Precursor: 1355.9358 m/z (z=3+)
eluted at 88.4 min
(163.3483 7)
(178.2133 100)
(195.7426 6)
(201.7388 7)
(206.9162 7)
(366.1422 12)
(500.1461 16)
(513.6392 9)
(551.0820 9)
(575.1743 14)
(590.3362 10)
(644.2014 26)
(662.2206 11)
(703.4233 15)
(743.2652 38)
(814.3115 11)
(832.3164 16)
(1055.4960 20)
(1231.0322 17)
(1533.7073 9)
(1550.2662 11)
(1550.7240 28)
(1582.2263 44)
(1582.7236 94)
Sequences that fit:
1) C[Pyro-carbamidomethyl]SGTEGSVAAPPPVAQLPDAETPSEEDC[Carbamidomethyl]M[Oxidation]FGNGKGYRGK, probability 30%
Observed mass: 4064.786 Da
Peaks accounted for:
| m/z | ion |
|---|---|
| 1231.0322 | y(22)++ |
| 1533.7073 | y(28)++ |
| 1582.2263 | y(29)++ |
| 575.1743 | b(6)+ |
| 662.2206 | b(7)+ |
| 832.3164 | b(9)+ |
| 500.1461 | b(5)-H2O+ |
| 644.2014 | b(7)-H2O+ |
| 743.2652 | b(8)-H2O+ |
| 814.3115 | b(9)-H2O+ |
| 590.3362 | PPPVAQ internal |
| 1582.7236 | y(29)++ 13C |

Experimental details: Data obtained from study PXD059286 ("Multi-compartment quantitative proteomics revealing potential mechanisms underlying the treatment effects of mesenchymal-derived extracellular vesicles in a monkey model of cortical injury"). The sample was sourced from Macaca mulatta. Conditions of this sample: material: depleted plasma; health: cortical injury of primary motor cortex; time: 14 days after injury (before second infusion). The peptides come from proteins digested with trypsin. Spectra were recorded on Orbitrap Fusion Lumos using HCD fragmentation.